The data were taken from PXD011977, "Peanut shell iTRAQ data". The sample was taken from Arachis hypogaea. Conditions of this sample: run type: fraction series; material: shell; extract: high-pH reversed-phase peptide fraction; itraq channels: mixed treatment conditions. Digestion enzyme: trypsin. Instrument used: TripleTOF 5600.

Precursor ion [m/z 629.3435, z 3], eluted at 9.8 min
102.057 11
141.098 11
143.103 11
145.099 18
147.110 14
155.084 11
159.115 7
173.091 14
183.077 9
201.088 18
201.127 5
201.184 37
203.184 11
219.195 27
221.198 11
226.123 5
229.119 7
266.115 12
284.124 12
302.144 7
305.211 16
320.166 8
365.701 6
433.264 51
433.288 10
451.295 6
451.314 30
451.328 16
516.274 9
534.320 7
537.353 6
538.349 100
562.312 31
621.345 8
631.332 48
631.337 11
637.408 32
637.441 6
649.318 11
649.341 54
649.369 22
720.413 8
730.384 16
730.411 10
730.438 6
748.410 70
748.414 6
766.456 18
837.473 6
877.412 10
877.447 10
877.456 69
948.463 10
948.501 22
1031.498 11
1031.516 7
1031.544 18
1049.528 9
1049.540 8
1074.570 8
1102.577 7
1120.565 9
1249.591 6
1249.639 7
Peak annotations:
451.314,y1
538.349,y2
637.408,y3
766.456,y4
433.264,b1
562.312,b2
649.341,b3
748.414,b4
877.456,b5
948.501,b6
1049.540,b7
1120.565,b8
1249.639,b9
631.337,b3-H2O
730.411,b4-H2O
1031.544,b7-H2O
1102.577,b8-H2O
534.320,a2
621.345,a3
720.413,a4
173.091,int. AT
183.077,int. EA-H2O
201.088,int. EA
229.119,int. VE
305.211,intact tag
Shortlist:
1. [iTRAQ8plex]-QESVEATAEVSK[iTRAQ8plex] - near certain
Modified residues: an iTRAQ 8-plex tag on the N-terminus and an iTRAQ 8-plex tag on K12 | Theoretical neutral mass: 1885.0254 Da | Mass error: -8.9 ppm | Share of listed intensity explained: 52% | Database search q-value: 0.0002 | Source protein: 26S proteasome non-ATPase regulatory subunit 2 homolog (Ahy_A03g015199, A0A445E060) | Residues: 573-584 | Organism: Arachis hypogaea | Stretches of unproven order: none